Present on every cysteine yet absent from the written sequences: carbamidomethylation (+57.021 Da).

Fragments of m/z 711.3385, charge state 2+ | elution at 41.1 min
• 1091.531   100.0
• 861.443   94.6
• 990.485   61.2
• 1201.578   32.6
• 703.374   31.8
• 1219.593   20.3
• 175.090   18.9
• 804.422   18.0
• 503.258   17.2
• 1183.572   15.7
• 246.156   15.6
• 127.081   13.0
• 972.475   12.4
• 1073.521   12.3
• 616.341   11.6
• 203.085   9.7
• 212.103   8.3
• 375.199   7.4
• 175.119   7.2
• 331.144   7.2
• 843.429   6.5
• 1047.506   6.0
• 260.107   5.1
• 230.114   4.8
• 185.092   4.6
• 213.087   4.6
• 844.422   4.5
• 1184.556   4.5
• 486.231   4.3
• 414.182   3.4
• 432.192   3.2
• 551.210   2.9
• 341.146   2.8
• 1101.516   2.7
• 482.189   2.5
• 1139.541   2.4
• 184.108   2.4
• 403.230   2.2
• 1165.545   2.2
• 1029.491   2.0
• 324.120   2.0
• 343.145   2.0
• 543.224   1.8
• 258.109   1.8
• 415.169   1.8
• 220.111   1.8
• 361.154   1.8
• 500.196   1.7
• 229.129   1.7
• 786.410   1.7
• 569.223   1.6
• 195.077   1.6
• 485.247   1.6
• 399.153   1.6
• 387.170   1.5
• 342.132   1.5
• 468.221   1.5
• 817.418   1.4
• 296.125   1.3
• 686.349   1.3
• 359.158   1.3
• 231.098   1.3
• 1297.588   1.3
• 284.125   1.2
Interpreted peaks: 175.119 [y1]; 246.156 [y2]; 375.199 [y3]; 503.258 [y4]; 616.341 [y5]; 703.374 [y6]; 804.422 [y7]; 861.443 [y8]; 990.485 [y9]; 1091.531 [y10]; 1219.593 [y11]; 203.085 [b2]; 331.144 [b3]; 432.192 [b4]; 229.129 [y2-NH3]; 485.247 [y4-H2O]; 486.231 [y4-NH3]; 686.349 [y6-NH3]; 786.410 [y7-H2O]; 843.429 [y8-H2O]; 844.422 [y8-NH3]; 972.475 [y9-H2O]; 1073.521 [y10-H2O]; 1201.578 [y11-H2O]; 414.182 [b4-H2O]; 415.169 [b4-NH3]; 543.224 [b5-H2O]; 175.090 [a2]; 212.103 [internal QT-H2O]; 213.087 [internal TE-H2O]; 230.114 [internal QT]; 231.098 [internal TE]; 258.109 [internal QE]; 260.107 [internal MQ]; 341.146 [internal QTE-H2O]; 343.145 [internal MQT-H2O]; 359.158 [internal QTE]; 361.154 [internal MQT]
Sequences that fit:
  AMQTEGTSIQEAR - 99%
Formula: C56H96N18O23S; Calculated mass: 1420.6616 Da; Explained intensity: 87%; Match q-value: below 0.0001; Neutral mass: 1420.662 Da

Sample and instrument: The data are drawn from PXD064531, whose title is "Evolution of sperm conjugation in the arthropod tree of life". Recorded for this sample: organism: Cuerna striata; material: spermatostyles (pooled from several males); extract: SDS-PAGE gel slice, in-gel tryptic digest; fraction: gel slice 2. Protein digestion was performed with trypsin. The peptides were measured on Orbitrap Fusion Lumos.